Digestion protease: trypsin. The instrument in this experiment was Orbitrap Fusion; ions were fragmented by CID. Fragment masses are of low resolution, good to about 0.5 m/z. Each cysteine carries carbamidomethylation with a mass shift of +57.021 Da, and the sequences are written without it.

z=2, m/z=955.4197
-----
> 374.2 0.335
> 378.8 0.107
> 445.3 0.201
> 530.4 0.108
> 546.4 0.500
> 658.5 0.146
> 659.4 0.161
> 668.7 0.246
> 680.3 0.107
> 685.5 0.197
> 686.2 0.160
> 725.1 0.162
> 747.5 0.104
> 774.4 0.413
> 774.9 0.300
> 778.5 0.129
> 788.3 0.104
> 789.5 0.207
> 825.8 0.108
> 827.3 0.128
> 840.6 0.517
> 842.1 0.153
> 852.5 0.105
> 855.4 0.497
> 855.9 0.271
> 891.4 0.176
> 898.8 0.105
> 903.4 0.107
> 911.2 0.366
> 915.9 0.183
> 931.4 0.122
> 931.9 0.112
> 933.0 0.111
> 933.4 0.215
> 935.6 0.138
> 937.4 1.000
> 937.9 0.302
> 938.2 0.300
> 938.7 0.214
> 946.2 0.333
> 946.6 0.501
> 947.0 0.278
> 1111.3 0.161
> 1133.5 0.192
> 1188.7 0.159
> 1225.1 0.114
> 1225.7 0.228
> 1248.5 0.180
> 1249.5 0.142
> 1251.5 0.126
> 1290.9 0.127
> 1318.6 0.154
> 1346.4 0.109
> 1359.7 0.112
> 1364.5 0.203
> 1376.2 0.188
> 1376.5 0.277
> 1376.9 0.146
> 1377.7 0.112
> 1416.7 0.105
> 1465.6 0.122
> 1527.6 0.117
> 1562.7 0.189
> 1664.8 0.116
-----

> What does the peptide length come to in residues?
Residue count: 18.

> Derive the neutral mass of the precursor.
The neutral mass is 1908.825 Da, from (m/z − 1.00728) × 2.

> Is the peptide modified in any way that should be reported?
No, nothing to report.

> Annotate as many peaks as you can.
374.2 [y4] | 445.3 [y5] | 546.4 [y6] | 659.4 [y7] | 788.3 [y8] | 903.4 [y9] | 1133.5 [y11] | 1248.5 [y12] | 1376.5 [y13] | 1562.7 [y15] | 855.4 [y16++] | 1251.5 [b11] | 1364.5 [b12] | 1465.6 [b13] | 1664.8 [b16] | 946.6 [prec-H2O++] | 1249.5 [y12 M+1]

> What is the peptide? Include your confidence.
SIFGEQDDDDELTAGAAR
Confidence in the match: 0.99